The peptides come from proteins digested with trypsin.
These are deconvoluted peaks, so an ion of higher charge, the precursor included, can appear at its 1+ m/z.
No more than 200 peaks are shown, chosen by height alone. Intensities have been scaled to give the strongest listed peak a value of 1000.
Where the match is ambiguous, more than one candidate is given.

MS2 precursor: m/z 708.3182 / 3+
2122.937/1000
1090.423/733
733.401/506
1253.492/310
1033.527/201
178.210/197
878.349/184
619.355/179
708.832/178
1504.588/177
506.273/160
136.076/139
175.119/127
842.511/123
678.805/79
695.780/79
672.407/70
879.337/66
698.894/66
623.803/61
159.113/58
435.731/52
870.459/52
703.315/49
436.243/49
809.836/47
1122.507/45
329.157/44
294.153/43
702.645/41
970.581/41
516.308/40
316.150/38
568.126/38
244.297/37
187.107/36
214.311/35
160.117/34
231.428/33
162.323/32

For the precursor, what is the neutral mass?
2121.933 Da, found by subtracting 1.00728 from the m/z and multiplying the difference by 3.

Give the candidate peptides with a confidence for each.
DGRPYC[+57.0215]EPDYHNLFSPR
Confidence: confident

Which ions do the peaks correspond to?
136.08 is immonium Y | 175.12 is y1 | 329.16 is b3 | 435.73 is y7²⁺ | 506.27 is y4 | 619.36 is y5 | 695.78 is b11²⁺ | 702.65 is p-NH3³⁺ | 733.40 is y6 | 870.46 is y7 | 878.35 is b7 | 1033.53 is y8 | 1090.42 is b9 | 1253.49 is b10 | 1504.59 is b12 | 2122.94 is p

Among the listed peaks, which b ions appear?
b3, b7, b9, b10, b11 and b12.

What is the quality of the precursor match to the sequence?
The deviation from the calculated m/z of 708.3182 is 0.0 ppm.

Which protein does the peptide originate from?
Paxillin isoform X1 (LOC118267284, A0A9R0EJ27, Spodoptera frugiperda), residues 429 to 445 (shared; other genes: 2).